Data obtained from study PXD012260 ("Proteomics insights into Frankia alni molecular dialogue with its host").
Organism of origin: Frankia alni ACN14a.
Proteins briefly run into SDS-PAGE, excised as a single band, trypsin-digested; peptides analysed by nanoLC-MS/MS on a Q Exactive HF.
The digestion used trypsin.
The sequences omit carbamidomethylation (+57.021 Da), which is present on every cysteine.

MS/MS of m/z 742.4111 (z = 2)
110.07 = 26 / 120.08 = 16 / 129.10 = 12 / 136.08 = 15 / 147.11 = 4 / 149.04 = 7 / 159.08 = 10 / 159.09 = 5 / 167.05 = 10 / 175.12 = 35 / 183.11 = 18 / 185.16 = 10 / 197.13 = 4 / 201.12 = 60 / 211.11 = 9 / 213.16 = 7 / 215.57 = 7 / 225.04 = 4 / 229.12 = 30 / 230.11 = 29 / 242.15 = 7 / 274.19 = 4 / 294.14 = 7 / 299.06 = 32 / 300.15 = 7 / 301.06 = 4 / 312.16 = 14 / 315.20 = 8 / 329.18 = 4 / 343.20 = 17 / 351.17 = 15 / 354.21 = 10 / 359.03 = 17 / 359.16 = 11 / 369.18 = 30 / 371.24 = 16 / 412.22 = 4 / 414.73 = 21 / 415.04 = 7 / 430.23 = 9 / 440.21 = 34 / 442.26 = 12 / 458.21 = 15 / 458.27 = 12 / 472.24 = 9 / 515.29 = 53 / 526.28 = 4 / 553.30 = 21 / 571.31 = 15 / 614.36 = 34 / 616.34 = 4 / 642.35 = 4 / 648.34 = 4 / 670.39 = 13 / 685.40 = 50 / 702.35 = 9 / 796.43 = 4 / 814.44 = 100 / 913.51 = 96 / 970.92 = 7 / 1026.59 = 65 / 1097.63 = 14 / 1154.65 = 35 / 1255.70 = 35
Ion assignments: y8 814.44 | y9 913.51 | y10 1026.59 | a2 201.12 | y5 515.29 | y7 685.40 | y13 1255.70 | y1 175.12 | y12 1154.65 | y6 614.36 | b5-H2O 440.21 | b2 229.12 | b4-H2O 369.18 | internal-TGA 230.11 | b6-H2O 553.30 | internal-TGAL 343.20 | y3 371.24 | b6 571.31 | b3-H2O 312.16 | y11 1097.63 | y4 458.27 | internal-TG 159.08 | internal-LV-CO 185.16 | y3-NH3 354.21 | b2-H2O 211.11 | internal-GAL 242.15 | internal-VEA 300.15 | internal-LV 213.16 | y8-H2O 796.43 | internal-PV 197.13 | internal-VTGA 329.18 | y2 274.19
Match: EVTGALVEAVGSPVR
Confidence: confident, 99%
Molecular formula: C64H110N18O22; Explained intensity: 72%; Bonds covered: 13 of 14; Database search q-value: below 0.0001; Protein match: Glycosyltransferase (FRAAL1235, Q0RRC4); Neutral mass: 1482.808 Da; Residues the ladder does not order: E1-V2